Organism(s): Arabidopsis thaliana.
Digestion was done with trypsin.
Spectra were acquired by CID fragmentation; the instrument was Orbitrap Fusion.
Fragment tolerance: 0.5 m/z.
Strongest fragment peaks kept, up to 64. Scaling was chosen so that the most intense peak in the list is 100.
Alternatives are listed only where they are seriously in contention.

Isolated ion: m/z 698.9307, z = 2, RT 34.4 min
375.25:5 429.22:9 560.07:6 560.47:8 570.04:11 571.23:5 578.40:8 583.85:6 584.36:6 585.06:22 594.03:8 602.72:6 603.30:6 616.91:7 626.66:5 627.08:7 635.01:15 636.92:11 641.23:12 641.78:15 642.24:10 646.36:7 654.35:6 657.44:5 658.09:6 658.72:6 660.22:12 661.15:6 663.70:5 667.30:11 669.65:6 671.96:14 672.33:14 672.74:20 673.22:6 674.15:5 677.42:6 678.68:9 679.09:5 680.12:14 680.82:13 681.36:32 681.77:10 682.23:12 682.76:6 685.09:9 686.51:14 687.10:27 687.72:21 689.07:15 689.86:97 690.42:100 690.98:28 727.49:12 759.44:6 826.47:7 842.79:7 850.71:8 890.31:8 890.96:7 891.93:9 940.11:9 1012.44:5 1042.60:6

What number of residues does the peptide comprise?
Length: 13 residues.

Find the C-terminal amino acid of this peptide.
Lysine [K].

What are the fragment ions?
429.22: y4, 727.49: y7, 1042.60: y10, 578.40: y11++, 635.01: y12++, 689.86: precursor-H2O++

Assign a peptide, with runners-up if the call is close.
QLIISDKGLPGKK
Probability correct: 95%

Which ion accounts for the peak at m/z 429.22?
The peak at m/z 429.22 comes from y4, that is, the last 4 residues (PGKK), charge 1+.

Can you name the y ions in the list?
y4, y7, y10, y11 and y12.